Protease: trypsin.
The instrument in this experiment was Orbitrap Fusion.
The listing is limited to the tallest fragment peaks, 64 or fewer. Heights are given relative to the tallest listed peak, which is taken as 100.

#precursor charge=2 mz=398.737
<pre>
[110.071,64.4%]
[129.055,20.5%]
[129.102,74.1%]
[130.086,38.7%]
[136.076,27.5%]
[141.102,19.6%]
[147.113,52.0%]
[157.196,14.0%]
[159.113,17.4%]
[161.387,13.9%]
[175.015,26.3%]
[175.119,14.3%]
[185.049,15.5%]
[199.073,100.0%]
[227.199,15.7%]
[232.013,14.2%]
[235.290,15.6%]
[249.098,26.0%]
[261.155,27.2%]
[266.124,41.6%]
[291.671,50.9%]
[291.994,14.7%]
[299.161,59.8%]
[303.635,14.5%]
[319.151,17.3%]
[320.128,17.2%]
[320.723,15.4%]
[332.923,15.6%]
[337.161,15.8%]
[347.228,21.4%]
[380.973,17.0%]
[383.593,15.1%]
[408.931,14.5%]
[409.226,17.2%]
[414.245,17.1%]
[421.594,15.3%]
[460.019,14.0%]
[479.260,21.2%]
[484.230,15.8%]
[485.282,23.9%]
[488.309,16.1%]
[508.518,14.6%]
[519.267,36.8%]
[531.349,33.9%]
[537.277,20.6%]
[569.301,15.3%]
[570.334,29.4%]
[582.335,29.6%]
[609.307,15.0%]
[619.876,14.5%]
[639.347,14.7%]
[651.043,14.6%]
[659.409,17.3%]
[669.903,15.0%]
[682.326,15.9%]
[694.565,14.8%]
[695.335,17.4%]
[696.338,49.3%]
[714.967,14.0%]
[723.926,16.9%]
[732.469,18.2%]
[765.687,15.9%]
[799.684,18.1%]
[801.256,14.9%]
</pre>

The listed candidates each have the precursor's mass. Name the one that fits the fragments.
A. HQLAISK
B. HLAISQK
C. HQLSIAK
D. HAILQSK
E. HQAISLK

HQAISLK, option E. Matched b and y ion counts: 5 for A, 2 for B, 4 for C, 2 for D and 7 for E.

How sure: 0.99
Annotated peaks:
110.071: Imm-H
129.102: y1-H2O
130.086: y1-NH3
147.113: y1
249.098: b2-NH3
266.124: b2
319.151: b3-H2O
337.161: b3
347.228: y3
519.267: b5-H2O
531.349: y5
537.277: b5
659.409: y6